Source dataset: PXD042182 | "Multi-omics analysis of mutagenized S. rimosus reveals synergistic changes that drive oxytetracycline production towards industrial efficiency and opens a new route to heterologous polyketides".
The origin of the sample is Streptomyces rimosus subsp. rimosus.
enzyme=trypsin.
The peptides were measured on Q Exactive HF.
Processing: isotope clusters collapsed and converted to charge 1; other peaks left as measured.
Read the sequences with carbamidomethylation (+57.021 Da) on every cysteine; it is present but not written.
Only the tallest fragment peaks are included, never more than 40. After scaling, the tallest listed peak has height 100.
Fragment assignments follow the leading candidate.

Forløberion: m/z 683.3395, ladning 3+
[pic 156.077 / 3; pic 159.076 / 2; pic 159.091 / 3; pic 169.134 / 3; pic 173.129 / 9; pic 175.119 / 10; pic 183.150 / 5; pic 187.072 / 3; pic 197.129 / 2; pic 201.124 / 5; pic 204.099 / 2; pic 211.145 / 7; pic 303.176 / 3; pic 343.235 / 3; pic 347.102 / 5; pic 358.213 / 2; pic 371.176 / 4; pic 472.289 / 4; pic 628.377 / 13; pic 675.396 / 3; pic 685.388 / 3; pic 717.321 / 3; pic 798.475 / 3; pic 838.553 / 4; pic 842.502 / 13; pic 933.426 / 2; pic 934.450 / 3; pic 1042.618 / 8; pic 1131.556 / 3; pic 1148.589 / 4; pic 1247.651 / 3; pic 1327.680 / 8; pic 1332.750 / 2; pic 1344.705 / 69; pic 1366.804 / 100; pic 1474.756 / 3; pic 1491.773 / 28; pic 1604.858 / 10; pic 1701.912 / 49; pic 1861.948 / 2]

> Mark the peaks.
159.076 a2+; 169.134 int. PV-CO; 173.129 int. TV-CO; 175.119 y1+; 183.150 int. PL-CO; 187.072 b2+; 197.129 int. PV; 201.124 int. TV; 211.145 int. PL; 347.102 b3+; 358.213 y3-NH3+; 371.176 int. CPL; 472.289 y4+; 1131.556 y10-NH3+; 1148.589 y10+; 1247.651 y11+; 1327.680 y12-NH3+; 1344.705 y12+; 1474.756 y13-NH3+; 1491.773 y13+; 1604.858 y14+; 1701.912 y15+; 1861.948 y16+

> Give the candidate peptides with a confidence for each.
ADCPLFPVGGYQDRPTVR (very high, 99%)

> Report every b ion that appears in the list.
b2 and b3.

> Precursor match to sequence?
The error is +1.0 ppm, given a calculated m/z of 683.3388.

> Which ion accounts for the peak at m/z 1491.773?
Ion y13+ is the peak at m/z 1491.773: the last 13 residues (FPVGGYQDRPTVR), charge 1+.

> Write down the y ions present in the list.
y1, y4, y10, y11, y12, y13, y14, y15 and y16.